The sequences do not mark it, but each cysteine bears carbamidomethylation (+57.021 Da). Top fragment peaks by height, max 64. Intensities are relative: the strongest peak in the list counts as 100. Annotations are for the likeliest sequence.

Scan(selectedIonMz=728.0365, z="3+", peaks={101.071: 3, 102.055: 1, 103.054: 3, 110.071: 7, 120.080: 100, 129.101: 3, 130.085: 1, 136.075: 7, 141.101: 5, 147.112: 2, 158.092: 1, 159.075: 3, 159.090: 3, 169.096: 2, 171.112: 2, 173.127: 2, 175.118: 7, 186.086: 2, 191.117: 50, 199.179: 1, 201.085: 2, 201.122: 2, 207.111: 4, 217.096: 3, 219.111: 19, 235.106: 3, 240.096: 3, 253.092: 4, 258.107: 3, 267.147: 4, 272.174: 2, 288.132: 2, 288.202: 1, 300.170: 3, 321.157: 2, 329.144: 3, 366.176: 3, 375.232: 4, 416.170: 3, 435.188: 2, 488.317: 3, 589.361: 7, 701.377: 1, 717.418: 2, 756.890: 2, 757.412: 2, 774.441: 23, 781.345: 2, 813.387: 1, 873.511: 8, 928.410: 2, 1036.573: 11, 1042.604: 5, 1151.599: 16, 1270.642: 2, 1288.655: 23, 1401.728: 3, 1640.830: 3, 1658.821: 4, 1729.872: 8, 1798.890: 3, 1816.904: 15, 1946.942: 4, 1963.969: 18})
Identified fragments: y1 +R 175.12, y2 +L 288.20, y3 +S 375.23, y4 +L 488.32, y5 +T 589.36, y6 +Q 717.42, y7 +G 774.44, y8 +V 873.51, y9 +Y 1036.57, y10 +D 1151.60, y11 +H 1288.66, y12 +L 1401.73, y12^2 701.38, y14 +EQ 1658.82, y15 +A 1729.87, y16 +S 1816.90, y17 +F 1963.97, b2 +AF 219.11, b3 +F 366.18, b7 781.35, y1-NH3 158.09, y7-NH3 757.41, y11-H2O 1270.64, y13-NH3^2 756.89, y14-H2O 1640.83, y16-H2O 1798.89, y17-NH3 1946.94, a2 191.12, internal SA 159.08, internal LS-CO 173.13, internal GQ 186.09, internal AE 201.09, internal LS 201.12, internal FS-CO 207.11, internal FS-H2O 217.10, internal FS 235.11, internal EQ-H2O 240.10, internal HD 253.09, internal EQ 258.11, internal AEQ 329.14, immonium Q 101.07, immonium E 102.06, immonium H 110.07, immonium F 120.08, immonium Y 136.08
Proposed peptide: AFFSAEQLHDYVGQTLSLR, low, 50%; or AFFSAEQLHDYVGQTISLR, low, 50%
Leucine and isoleucine cannot be told apart here.
Neutral mass: 2181.088 Da

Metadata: The proteins were cleaved with trypsin. MS/MS acquired on Q Exactive. Note that fragments of known charge are reported as if singly charged.